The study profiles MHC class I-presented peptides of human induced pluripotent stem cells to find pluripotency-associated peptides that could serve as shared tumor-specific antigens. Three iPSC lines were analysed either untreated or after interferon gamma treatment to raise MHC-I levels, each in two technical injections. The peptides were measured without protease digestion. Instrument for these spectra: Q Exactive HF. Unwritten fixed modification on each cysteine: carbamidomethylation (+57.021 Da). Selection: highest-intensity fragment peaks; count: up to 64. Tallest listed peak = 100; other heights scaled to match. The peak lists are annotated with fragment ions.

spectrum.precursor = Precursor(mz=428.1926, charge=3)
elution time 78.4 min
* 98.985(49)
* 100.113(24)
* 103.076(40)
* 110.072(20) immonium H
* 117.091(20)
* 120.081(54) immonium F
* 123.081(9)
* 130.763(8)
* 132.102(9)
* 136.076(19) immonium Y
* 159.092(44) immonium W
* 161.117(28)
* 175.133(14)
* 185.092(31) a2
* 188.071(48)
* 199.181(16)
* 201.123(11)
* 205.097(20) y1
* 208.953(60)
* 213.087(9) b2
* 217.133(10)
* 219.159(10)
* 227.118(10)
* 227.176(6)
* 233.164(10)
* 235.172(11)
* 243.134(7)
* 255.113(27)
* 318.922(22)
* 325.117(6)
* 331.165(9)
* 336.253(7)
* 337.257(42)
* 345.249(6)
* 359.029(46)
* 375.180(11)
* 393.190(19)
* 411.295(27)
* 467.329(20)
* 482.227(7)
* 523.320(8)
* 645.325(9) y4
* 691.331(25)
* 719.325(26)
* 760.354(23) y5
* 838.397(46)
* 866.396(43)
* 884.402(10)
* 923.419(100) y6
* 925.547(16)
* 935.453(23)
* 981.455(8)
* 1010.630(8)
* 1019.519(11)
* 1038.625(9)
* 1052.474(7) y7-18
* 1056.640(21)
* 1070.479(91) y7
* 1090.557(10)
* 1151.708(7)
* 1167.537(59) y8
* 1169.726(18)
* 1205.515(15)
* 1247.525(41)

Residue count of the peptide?
Residues: 9.

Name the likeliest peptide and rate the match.
DPFYDRFHW [99%]

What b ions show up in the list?
b2.